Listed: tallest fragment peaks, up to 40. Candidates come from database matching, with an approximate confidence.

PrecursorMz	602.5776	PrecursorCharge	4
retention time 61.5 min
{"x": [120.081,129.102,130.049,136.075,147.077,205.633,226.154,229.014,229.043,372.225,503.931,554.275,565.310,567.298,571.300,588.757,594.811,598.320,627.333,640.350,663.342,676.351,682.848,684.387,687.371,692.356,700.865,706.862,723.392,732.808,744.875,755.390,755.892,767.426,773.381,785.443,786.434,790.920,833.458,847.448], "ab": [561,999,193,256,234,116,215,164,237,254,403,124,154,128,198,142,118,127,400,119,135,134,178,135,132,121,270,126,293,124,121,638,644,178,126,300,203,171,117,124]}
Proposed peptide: KDLDVITIPSKDVVM[+15.9949]VHEPKQ, 0.90
Molecular formula: C106H179N27O34S; Monoisotopic mass: 2406.2828 Da; Bonds covered: 8 of 20; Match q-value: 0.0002; From protein: Kinesin-like protein KIF2A (KIF2A, O00139); Location: 241-261; Protein's organism: Homo sapiens; Neutral mass: 2406.281 Da; Residues whose order the peaks leave open: K1-V5, K11-E18, P19-K20
Annotated peaks:
mz,ion
130.049,y1-NH3
147.077,y1
372.225,y3
503.931,y13^3
554.275,b5-NH3
571.300,b5
598.320,prec-NH3^4
663.342,y11^2
684.387,b6
706.862,y12^2
723.392,y13-CH4SO^2
755.390,y13^2
755.892,y13^2 13C
767.426,b7-H2O
785.443,b7

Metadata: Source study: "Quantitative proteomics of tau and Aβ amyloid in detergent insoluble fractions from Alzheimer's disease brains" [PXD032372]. Species of origin: Homo sapiens. Conditions of this sample: material: frontal cortex; clinical group: Alzheimer's disease. Protease for the digest: Lys-N. MS2 spectra: HCD, acquired on Orbitrap Eclipse.